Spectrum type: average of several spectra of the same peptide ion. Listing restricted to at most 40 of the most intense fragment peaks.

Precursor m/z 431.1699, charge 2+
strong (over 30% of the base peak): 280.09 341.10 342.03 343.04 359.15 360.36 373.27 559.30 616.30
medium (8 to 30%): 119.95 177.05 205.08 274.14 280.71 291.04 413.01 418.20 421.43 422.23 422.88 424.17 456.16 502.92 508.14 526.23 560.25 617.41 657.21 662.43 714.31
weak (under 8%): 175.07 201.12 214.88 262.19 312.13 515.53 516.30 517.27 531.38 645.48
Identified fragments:
175.07 y(1)
177.05 a(2)
205.08 b(2)
214.88 y(4)-98^2
262.19 y(2)
280.09 y(5)-98^2
359.15 y(3)
508.14 y(4)-18
526.23 y(4)
559.30 y(5)-98
560.25 y(5)-98 isotope
616.30 y(6)-98
617.41 y(6)-98 isotope
657.21 y(5)
714.31 y(6)
Sequence: FGMS[+79.9663]PSR - confident
Mods: phosphorylation on S4
Monoisotopic mass: 860.3252 Da
Intensity explained: 47%
Bonds covered: 6 of 6
Order not fixed by the main ion series: none

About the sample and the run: Biological source: Plasmodium falciparum. The fragments were produced by CID. Fragment m/z values are accurate only to about 0.5.